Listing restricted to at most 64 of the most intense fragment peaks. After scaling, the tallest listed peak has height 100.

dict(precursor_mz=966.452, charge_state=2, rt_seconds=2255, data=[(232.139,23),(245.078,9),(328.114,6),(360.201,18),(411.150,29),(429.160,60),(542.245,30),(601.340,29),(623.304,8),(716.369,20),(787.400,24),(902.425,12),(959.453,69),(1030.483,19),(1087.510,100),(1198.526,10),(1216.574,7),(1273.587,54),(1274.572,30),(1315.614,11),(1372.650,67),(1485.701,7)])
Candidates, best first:
1. DETTIVE[Carbamidomethyl]GAGDADQIQGR, probability 75%
2. something unlisted, probability 25%
Precursor neutral mass: 1930.889 Da
Assignments: 232.139 = y2 | 360.201 = y3 | 601.340 = y5 | 716.369 = y6 | 787.400 = y7 | 959.453 = y9 | 1087.510 = y11 | 1273.587 = y12 | 1372.650 = y13 | 1485.701 = y14 | 245.078 = b2 | 902.425 = b8 | 1030.483 = b10 | 328.114 = b3-H2O | 429.160 = b4-H2O | 542.245 = b5-H2O | 1198.526 = b12-H2O

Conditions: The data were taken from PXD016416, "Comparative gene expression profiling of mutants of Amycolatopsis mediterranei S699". Taxon: Amycolatopsis mediterranei S699. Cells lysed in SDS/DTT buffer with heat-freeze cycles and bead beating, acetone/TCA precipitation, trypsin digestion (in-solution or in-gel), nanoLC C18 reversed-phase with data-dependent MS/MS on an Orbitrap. Recorded for this sample: material: cells. The digesting enzyme was trypsin. Source instrument: Q Exactive.